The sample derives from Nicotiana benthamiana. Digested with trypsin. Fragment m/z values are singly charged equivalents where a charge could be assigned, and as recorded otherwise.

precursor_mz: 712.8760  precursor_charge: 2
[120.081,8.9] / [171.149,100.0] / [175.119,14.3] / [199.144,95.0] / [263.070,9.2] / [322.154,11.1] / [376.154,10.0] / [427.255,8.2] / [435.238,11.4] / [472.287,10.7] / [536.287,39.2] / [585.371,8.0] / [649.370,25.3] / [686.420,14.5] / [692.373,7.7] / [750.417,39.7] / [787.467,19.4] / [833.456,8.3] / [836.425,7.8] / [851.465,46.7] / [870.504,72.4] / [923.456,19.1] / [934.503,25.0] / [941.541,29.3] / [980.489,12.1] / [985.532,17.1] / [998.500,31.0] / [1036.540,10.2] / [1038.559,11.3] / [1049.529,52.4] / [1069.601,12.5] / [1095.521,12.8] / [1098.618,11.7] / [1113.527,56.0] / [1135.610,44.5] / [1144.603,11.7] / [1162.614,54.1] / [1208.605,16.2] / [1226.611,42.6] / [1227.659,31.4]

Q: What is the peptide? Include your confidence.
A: VVLDM[Oxidation]TTLTIM[Oxidation]R
Estimated confidence: 99%

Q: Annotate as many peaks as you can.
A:
175.119: y1
322.154: y2
435.238: y3
536.287: y4
649.370: y5
750.417: y6
851.465: y7
998.500: y8
1113.527: y9
1226.611: y10
199.144: b2
427.255: b4
472.287: y4-CH4SO
585.371: y5-CH4SO
686.420: y6-CH4SO
787.467: y7-CH4SO
833.456: y7-H2O
934.503: y8-CH4SO
980.489: y8-H2O
1049.529: y9-CH4SO
1095.521: y9-H2O
1162.614: y10-CH4SO
1208.605: y10-H2O
171.149: a2
263.070: int. DM[Oxidation]
376.154: int. LDM[Oxidation]

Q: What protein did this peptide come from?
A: 26S protease regulatory subunit 10B homolog A-like isoform X1 (LOC104219170, A0A1U7VJ51, Nicotiana sylvestris), residues 159 to 170; number of other genes with the same peptide: 6.

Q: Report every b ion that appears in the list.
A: b2 and b4.